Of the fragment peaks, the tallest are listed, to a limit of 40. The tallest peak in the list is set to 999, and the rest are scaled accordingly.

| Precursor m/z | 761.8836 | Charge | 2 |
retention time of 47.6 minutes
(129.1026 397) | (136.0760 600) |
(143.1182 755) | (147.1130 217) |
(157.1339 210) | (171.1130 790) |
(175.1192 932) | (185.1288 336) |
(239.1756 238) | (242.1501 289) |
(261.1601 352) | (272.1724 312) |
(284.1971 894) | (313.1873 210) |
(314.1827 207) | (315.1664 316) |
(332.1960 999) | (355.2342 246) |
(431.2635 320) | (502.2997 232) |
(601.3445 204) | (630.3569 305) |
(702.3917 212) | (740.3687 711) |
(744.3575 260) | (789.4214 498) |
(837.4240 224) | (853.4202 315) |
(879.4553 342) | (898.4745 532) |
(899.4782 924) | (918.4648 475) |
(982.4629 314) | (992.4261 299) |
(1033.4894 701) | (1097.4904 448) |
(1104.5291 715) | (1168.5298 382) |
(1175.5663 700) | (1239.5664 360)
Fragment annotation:
| m/z | ion |
|---|---|
| 175.1192 | y_1 |
| 284.1971 | b_3 |
| 171.1130 | b_2 |
| 143.1182 | a_2 |
| 1104.5291 | y_11-CH4SO |
| 1033.4894 | y_10-CH4SO |
| 1175.5663 | y_12-CH4SO |
| 789.4214 | y_8-CH4SO |
| 918.4648 | y_9-CH4SO |
| 1097.4904 | y_10 |
| 1168.5298 | y_11 |
| 1239.5664 | y_12 |
| 853.4202 | y_8 |
| 982.4629 | y_9 |
| 355.2342 | b_4 |
| 702.3917 | y_7-CH4SO |
| 601.3445 | y_6-CH4SO |
Peptide call: GILAADESTGTM(ox)GKR
P(correct): 99%
Chemical formula: C61H107N19O24S; Monoisotopic mass: 1521.7457 Da; Precursor mass error: +4.6 ppm; Precursor neutral mass: 1521.753 Da; Residues the ladder does not order: G1-I2, S8-K14

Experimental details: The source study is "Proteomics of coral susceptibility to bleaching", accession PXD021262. Proteolysis was carried out with trypsin. Instrument and fragmentation method: Q Exactive, HCD.